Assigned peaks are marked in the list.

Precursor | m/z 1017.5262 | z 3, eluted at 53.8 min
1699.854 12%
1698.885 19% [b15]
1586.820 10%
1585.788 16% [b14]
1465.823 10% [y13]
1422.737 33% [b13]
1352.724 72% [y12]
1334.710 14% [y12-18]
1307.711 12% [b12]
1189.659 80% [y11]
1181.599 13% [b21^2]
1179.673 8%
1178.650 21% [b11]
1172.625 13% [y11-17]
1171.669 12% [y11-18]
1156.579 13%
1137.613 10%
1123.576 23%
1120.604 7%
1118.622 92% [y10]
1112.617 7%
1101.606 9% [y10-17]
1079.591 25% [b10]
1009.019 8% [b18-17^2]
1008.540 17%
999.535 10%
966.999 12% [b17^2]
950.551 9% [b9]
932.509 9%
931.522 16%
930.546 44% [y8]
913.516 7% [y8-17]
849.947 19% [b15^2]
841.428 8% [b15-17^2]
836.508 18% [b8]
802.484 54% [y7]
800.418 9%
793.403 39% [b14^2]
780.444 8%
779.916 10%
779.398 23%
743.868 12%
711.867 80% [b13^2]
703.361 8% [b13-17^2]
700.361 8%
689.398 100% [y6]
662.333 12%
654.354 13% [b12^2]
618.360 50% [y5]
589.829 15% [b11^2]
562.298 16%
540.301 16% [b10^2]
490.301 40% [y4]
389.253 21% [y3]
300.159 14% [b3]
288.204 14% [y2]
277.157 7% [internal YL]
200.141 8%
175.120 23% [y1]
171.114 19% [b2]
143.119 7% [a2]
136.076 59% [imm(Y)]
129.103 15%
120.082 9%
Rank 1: VAEPVRAINEVEDYLYATSQLAQTTLR
ID confidence: 0.90
Next best: none close
Molecular formula: C134H216N36O45
Mass error: -5.0 ppm
Backbone bonds with an ion: 20 of 26
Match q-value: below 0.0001
Protein: SPFH domain/Band 7 family protein (DVU_3355, Q725R9)
Protein positions: 89-115
Precursor neutral mass: 3049.557 Da

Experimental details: Species listed for the study: Nitratidesulfovibrio vulgaris str. Hildenborough and Methanococcus maripaludis S2. The sample: material: whole cells; medium: CCMA medium, anaerobic, 37 °C; time: stationary phase. Protease used: trypsin. Fragment spectra were generated by HCD and measured on Orbitrap Exploris 480.